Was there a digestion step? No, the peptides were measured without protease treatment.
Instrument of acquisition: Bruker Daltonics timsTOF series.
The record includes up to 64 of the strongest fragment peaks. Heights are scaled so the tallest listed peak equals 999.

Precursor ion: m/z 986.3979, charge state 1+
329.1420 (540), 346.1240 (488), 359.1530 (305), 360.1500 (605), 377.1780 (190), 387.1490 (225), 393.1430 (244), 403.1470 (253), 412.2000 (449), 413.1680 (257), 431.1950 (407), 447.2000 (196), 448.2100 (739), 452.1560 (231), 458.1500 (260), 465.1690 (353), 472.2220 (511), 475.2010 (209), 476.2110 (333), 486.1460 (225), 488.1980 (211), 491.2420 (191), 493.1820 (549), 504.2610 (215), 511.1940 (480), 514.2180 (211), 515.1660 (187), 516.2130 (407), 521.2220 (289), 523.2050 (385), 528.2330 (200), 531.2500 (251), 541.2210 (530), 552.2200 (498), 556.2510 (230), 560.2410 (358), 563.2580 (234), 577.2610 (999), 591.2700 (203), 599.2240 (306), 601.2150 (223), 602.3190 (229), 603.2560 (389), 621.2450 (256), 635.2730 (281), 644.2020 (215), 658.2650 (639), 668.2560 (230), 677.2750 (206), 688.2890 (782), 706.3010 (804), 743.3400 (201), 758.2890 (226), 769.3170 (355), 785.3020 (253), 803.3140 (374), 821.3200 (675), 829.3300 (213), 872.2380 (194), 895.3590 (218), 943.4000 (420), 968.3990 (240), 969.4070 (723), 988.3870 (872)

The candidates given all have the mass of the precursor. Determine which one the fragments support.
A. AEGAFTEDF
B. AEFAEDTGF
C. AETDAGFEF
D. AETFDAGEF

Option: A; peptide: AEGAFTEDF. How many b and y ions does each candidate match? 7 for A, 1 for B, 2 for C and 2 for D.

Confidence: 0.99
Peak annotations: 511.1940 is y(4), 658.2650 is y(5), 329.1420 is b(4), 476.2110 is b(5), 577.2610 is b(6), 706.3010 is b(7), 821.3200 is b(8), 493.1820 is y(4)-H2O, 688.2890 is b(7)-H2O, 803.3140 is b(8)-H2O, 448.2100 is a(5), 968.3990 is parent-H2O, 346.1240 is TED internal, 377.1780 is GAFT internal